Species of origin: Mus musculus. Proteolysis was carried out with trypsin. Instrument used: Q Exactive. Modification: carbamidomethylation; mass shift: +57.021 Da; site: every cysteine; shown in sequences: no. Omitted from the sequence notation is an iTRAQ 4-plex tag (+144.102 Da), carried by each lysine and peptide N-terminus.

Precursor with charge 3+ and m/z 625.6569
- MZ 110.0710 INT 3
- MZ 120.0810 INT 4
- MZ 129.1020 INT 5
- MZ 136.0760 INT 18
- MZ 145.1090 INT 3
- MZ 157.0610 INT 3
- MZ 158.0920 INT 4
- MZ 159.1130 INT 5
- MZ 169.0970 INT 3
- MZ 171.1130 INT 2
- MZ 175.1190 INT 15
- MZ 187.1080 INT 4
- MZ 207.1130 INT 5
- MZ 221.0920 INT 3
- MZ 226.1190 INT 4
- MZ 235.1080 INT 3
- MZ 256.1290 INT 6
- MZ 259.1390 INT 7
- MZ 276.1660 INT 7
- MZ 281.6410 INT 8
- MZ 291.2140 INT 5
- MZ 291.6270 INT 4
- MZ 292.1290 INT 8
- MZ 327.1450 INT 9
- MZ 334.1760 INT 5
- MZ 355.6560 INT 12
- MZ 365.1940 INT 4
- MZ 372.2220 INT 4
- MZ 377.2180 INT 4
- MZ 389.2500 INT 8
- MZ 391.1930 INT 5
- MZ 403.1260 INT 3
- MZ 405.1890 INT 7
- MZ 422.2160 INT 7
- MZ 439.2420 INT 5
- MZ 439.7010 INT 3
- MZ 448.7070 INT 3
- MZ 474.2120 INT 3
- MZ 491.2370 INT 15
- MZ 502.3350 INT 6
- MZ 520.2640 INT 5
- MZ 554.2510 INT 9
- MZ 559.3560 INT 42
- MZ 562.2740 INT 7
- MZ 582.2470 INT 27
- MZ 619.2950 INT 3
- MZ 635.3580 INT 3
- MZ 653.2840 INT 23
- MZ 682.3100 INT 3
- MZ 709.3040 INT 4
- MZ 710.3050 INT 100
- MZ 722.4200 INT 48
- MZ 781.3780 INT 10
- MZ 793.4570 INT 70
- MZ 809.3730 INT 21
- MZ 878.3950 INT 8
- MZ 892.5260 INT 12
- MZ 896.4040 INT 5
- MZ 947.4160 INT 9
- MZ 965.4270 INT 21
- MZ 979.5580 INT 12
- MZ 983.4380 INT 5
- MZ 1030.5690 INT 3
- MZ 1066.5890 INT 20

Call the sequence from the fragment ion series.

The precursor's neutral mass is 1873.949 Da, given m/z 625.6569 and charge 3+.

y series | from C-terminus | start H2O + H+ (19.018):
y1 175.1190: +156.1012 = R
y2 276.1660: +101.0470 = T
y3 389.2500: +113.0840 = L/I
y4 502.3350: +113.0850 = L/I
y5 559.3560: +57.0210 = G
y6 722.4200: +163.0640 = Y
y7 793.4570: +71.0370 = A
y8 892.5260: +99.0690 = V
y9 979.5580: +87.0320 = S
y10 1066.5890: +87.0310 = S
Delta (MH+ - last y): 808.37 = residues not identified by this step

b ions: N-terminus first, starting mass one proton (1.007):
b2 365.1940: +364.1867 = a gap consistent with G + Y, after taking off the terminal +144.10
b3 422.2160: +57.0220 = G
b4 582.2470: +160.0310 = C(+57.02)
b5 653.2840: +71.0370 = A
b6 710.3050: +57.0210 = G
b7 809.3730: +99.0680 = V
b8 896.4040: +87.0310 = S
b9 983.4380: +87.0340 = S

What the steps support is {364.1867}GCAGVSSVAYGLLTR; they leave the rest open. Any L could be I.

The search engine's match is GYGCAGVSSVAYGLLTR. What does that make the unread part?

364.1867 = [iTRAQ4plex]-GY (calculated 364.187)
The whole peptide comes to 1873.948 Da, against 1873.949 measured.

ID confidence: firm
Annotated peaks: 175.12 [y1] | 276.17 [y2] | 389.25 [y3] | 502.34 [y4] | 559.36 [y5] | 722.42 [y6] | 793.46 [y7] | 892.53 [y8] | 979.56 [y9] | 1066.59 [y10] | 365.19 [b2] | 422.22 [b3] | 582.25 [b4] | 653.28 [b5] | 710.31 [b6] | 809.37 [b7] | 896.40 [b8] | 983.44 [b9] | 158.09 [y1-NH3] | 259.14 [y2-NH3] | 372.22 [y3-NH3] | 878.40 [b8-H2O] | 965.43 [b9-H2O] | 554.25 [a4] | 682.31 [a6] | 781.38 [a7] | 159.11 [int. VS-CO] | 169.10 [int. VS-H2O] | 171.11 [int. VA] | 187.11 [int. VS] | 207.11 [int. AY-CO] | 221.09 [int. YG] | 235.11 [int. AY] | 292.13 [int. AYG] | 334.18 [int. VAY] | 136.08 [Imm-Y] | 145.11 [whole tag]